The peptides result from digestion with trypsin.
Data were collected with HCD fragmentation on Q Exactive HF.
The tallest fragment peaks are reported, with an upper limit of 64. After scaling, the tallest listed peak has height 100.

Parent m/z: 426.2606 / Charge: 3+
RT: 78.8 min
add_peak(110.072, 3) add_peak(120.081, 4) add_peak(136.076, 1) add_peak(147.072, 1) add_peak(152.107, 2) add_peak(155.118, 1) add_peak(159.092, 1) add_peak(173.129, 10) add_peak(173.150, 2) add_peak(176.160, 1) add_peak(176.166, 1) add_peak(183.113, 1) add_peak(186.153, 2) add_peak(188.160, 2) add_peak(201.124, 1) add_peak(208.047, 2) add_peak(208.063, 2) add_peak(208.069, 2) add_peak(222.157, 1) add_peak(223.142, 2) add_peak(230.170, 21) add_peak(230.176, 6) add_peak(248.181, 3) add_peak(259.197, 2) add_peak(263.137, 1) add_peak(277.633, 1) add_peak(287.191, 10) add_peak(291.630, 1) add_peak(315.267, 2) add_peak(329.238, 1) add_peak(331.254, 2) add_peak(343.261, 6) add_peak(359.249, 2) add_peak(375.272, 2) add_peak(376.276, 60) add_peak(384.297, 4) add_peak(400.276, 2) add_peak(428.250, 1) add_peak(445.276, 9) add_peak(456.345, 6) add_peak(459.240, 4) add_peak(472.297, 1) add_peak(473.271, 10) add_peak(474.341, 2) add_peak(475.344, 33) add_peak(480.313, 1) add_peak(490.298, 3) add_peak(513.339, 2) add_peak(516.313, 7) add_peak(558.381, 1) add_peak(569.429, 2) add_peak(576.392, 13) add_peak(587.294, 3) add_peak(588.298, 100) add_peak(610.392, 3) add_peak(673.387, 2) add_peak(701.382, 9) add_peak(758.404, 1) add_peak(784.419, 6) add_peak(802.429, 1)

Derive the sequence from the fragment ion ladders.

The 3+ precursor at m/z 426.2606 corresponds to a neutral mass of 1275.760 Da.

Take water plus a proton (19.018) as the start and read the y series from the C-terminus:
y1 376.276: +357.258 = K(+229.16)
y2 475.344: +99.068 = V
y3 576.392: +101.048 = T
Remainder from the last y ion to MH+: 700.38 = a stretch that the mass alone does not identify

b series, N-terminal end first, starting from the mass of a proton (1.007):
b1 287.191: +286.184 = G with the terminal +229.16
b2 473.271: +186.080 = W
b3 588.298: +115.027 = D
b4 701.382: +113.084 = L/I
b5 802.429: +101.047 = T
(MH+ - H2O) less the final b ion: 456.33 = maybe K(+229.16) + V; order not shown

The peptide comes out as [TMT6plex]-GWDLTVK[TMT6plex], calculated mass 1275.759 Da. The ladders do not distinguish L from I.

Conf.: 99%
Marked peaks:
588.298 b3
376.276 y1
475.344 y2
230.170 intact tag
576.392 y3
173.129 int(TV-CO)
287.191 b1
473.271 b2
445.276 a2
701.382 b4
784.419 b5-H2O
673.387 a4
259.197 a1
359.249 y1-NH3
201.124 int(TV)
802.429 b5
159.092 immonium W
558.381 y3-H2O
183.113 int(TV-H2O)